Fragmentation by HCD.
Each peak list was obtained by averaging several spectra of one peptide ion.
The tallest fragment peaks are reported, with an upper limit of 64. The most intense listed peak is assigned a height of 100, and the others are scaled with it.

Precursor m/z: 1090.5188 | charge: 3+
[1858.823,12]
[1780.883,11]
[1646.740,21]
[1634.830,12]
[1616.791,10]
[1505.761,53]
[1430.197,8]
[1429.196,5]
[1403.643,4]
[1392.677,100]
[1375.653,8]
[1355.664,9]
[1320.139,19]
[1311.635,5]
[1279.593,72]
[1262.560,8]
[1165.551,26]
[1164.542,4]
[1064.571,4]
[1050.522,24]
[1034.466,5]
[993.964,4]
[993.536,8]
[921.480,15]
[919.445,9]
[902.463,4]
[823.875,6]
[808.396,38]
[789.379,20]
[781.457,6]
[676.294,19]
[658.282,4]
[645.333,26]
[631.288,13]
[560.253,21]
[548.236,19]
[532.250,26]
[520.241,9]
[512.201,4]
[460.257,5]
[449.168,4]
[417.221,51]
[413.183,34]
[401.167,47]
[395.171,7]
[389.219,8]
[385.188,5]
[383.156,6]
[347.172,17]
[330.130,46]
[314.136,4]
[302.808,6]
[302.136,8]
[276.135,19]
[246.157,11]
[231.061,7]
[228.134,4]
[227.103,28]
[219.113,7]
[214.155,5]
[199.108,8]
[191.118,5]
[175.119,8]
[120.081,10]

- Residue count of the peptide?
  26 residues long.

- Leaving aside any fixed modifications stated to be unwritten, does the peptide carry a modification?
  Yes, oxidation on M6 and a hexose on R7.

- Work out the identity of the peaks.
  175.119 y1+; 246.157 y2+; 417.221 y4+; 532.250 y5+; 645.333 y6+; 808.396 y7+; 921.480 y8+; 1050.522 y9+; 1165.551 y10+; 1279.593 y11+; 1392.677 y12+; 1505.761 y13+; 1780.883 y15+; 1262.560 y11-NH3+; 1375.653 y12-NH3+; 1616.791 y14-NH3+; 191.118 AF-CO internal; 219.113 AF internal; 228.134 IN internal; 231.061 DD internal; 276.135 FQ internal; 330.130 DDV internal; 347.172 AFQ internal; 389.219 FQI internal; 401.167 DDVA internal; 460.257 AFQI internal; 120.081 Imm-F

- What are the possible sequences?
  FPLHEM(+15.99)R(+162.05)DDVAFQIINDELYLDGNAR (highly likely)

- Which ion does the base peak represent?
  The ion at m/z 1392.677 is y12+, corresponding to the last 12 residues (INDELYLDGNAR), charge 1+.

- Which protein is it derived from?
  Glutamate decarboxylase alpha (gadA, P69908), residues 32 to 57; it is shared, with other genes numbering 1.

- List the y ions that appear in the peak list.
  y1, y2, y4, y5, y6, y7, y8, y9, y10, y11, y12, y13 and y15.

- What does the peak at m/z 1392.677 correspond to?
  For m/z 1392.677, the assignment is y12+: the last 12 residues (INDELYLDGNAR), charge 1+.